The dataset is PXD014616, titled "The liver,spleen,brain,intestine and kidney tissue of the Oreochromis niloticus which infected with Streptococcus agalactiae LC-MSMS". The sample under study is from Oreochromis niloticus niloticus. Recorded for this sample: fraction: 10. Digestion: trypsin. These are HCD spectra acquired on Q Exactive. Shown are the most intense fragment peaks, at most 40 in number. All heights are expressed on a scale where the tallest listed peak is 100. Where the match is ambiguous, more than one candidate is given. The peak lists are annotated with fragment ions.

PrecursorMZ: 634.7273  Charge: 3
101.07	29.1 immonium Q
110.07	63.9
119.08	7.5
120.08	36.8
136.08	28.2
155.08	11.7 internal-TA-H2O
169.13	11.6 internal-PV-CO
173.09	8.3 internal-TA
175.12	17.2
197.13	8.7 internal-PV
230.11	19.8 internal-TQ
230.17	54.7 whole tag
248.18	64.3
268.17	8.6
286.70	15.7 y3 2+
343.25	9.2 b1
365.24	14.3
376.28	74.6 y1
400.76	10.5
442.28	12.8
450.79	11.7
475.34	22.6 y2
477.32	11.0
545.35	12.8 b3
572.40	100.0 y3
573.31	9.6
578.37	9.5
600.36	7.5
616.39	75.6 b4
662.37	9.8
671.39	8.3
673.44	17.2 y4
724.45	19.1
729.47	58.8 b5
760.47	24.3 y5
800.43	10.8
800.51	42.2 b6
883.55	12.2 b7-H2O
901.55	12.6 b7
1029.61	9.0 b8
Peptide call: (tmt)-LTTALATQLSTPVK(tmt)
Certainty: 99%
Formula: C80[13C]8H154N18[15N]2O25
Error: -0.1 ppm
Explained intensity: 64%
Precursor neutral mass: 1901.160 Da